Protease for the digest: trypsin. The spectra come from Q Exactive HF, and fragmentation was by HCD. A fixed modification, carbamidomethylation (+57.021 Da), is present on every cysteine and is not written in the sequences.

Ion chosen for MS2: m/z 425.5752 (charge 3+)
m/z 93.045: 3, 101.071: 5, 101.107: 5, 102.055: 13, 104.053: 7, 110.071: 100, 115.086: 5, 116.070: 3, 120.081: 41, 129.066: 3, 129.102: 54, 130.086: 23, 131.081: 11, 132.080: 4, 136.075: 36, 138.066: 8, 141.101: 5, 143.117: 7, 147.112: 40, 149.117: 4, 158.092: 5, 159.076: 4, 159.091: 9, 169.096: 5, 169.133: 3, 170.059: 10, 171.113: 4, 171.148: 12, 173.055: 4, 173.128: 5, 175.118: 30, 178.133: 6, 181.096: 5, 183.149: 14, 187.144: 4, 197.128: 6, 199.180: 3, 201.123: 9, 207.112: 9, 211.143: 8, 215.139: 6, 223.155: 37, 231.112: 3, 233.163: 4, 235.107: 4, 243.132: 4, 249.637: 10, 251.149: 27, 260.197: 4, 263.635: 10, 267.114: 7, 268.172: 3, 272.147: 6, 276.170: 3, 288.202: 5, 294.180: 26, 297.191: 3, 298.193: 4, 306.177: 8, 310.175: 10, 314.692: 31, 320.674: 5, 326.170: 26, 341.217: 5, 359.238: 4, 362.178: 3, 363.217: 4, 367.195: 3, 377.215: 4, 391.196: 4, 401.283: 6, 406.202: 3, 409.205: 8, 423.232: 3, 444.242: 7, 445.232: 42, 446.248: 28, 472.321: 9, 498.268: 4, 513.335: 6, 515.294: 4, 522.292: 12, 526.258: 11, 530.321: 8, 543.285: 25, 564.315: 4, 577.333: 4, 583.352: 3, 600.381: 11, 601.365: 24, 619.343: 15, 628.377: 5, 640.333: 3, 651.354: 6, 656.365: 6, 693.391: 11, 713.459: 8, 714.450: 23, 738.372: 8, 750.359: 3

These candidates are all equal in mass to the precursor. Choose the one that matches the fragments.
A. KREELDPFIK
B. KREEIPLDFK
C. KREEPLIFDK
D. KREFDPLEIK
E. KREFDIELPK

Selected: B, KREEIPLDFK. The matched b and y ions number 7 for A, 10 for B, 8 for C, 2 for D and 1 for E.

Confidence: confident
Fragment ions: a1 = 101.11, imm. E = 102.06, imm. F = 120.08, y1-H2O = 129.10, y1-NH3 = 130.09, y1 = 147.11, b4-NH3^2 = 263.64, b2-NH3 = 268.17, b4^2 = 272.15, y2-H2O = 276.17, y2 = 294.18, y5^2 = 310.18, internal PLD = 326.17, b6^2 = 377.22, y3-H2O = 391.20, y3 = 409.21, a4 = 515.29, y4 = 522.29, b4-NH3 = 526.26, b4 = 543.29, y5 = 619.34, a5 = 628.38, b5 = 656.37